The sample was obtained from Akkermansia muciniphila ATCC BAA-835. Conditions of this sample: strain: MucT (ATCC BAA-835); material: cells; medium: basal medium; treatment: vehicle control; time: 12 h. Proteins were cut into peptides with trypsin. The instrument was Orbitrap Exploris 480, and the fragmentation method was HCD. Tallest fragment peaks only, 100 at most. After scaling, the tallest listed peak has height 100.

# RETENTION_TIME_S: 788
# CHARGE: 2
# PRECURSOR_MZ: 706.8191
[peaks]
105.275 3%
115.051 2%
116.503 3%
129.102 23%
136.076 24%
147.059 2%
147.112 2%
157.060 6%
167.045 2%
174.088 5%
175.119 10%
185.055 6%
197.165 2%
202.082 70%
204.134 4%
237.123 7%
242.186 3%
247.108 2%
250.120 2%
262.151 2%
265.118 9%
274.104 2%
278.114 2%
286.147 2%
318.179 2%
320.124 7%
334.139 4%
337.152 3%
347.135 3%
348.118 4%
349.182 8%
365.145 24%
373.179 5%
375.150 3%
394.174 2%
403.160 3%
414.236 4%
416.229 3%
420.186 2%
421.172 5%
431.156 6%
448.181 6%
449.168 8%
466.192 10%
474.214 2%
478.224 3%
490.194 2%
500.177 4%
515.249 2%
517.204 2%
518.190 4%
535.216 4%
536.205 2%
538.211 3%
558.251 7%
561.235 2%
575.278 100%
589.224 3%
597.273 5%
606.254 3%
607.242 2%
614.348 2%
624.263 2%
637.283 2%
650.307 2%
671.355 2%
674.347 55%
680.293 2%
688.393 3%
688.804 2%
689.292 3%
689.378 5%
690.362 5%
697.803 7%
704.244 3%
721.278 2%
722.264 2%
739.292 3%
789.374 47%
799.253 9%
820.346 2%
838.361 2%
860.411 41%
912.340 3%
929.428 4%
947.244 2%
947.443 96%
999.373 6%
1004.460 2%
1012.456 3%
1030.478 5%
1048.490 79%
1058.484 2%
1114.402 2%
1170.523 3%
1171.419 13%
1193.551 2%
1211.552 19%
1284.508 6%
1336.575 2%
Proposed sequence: SNYTSADVPESSR, very strong, 99%
PTMs: none
Chemical formula: C57H89N17O25
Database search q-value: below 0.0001
Protein's organism: Akkermansia muciniphila
Precursor neutral mass: 1411.624 Da
Order taken from the database: S1-N2
Peak identities:
- immonium Y, 136.076
- a2, 174.088
- y1, 175.119
- b2-17, 185.055
- b2, 202.082
- internal-YT-28, 237.123
- internal-YT-18, 247.108
- internal-NY-28, 250.120
- y2, 262.151
- internal-YT, 265.118
- internal-SAD, 274.104
- internal-NY, 278.114
- a3, 337.152
- b3-18, 347.135
- b3-17, 348.118
- y3, 349.182
- b3, 365.145
- internal-TSAD, 375.150
- b4-18, 448.181
- b4-17, 449.168
- b4, 466.192
- y4, 478.224
- b5-18, 535.216
- y5-17, 558.251
- y5, 575.278
- y11-18^2, 597.273
- b6-18, 606.254
- b6, 624.263
- y6, 674.347
- b7-18, 721.278
- b7-17, 722.264
- b7, 739.292
- y7, 789.374
- b8-18, 820.346
- b8, 838.361
- y8, 860.411
- y9-18, 929.428
- y9, 947.443
- y10-18, 1030.478
- y10, 1048.490
- y11-18, 1193.551
- y11, 1211.552